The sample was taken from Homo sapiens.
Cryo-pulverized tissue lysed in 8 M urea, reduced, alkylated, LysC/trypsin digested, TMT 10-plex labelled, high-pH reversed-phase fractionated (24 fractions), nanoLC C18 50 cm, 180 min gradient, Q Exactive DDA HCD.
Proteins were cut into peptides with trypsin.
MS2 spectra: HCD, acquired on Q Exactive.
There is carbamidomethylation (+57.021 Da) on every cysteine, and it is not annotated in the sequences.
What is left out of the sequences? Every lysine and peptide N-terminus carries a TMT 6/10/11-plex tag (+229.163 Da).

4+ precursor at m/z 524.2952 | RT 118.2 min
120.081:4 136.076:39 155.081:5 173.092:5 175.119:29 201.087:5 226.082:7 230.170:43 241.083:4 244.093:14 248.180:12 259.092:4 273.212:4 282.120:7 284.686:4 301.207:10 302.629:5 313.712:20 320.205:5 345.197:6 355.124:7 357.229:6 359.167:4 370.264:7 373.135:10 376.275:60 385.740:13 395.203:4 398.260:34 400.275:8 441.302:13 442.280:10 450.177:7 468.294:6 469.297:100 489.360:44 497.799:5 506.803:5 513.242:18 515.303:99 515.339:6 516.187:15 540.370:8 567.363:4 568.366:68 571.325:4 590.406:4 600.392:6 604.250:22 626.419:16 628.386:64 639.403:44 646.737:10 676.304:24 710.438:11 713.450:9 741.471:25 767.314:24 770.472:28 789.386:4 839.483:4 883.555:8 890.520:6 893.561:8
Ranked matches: {"PAAVAAENEEIGSHIK": "confident"}
Modifications: only the fixed ones
Elemental formula: C86[13C]8H154N22[15N]2O29
Monoisotopic mass: 2093.1523 Da
Mass error: -0.3 ppm
Matched intensity: 56%
Backbone bonds with an ion: 14 of 15
Taxon: Homo sapiens
Precursor neutral mass: 2093.152 Da
Residues whose order the peaks leave open: P1-A2
Ion assignments:
internal AE-CO 173.092
internal AE 201.087
internal EN-H2O 226.082
whole tag 230.170
internal EE-H2O 241.083
internal EN 244.093
internal EE 259.092
internal GSH 282.120
y_3++ 313.712
internal ENE-H2O 355.124
y_4++ 357.229
a_2 370.264
internal ENE 373.135
y_1 376.275
y_5++ 385.740
internal IGSH 395.203
b_2 398.260
a_3 441.302
y_6++ 442.280
b_3 469.297
y_2 489.360
y_7-H2O++ 497.799
y_7++ 506.803
a_4 540.370
b_4 568.366
y_8++ 571.325
y_3 626.419
b_5 639.403
b_6 710.438
y_4 713.450
y_5 770.472
b_7 839.483
y_6 883.555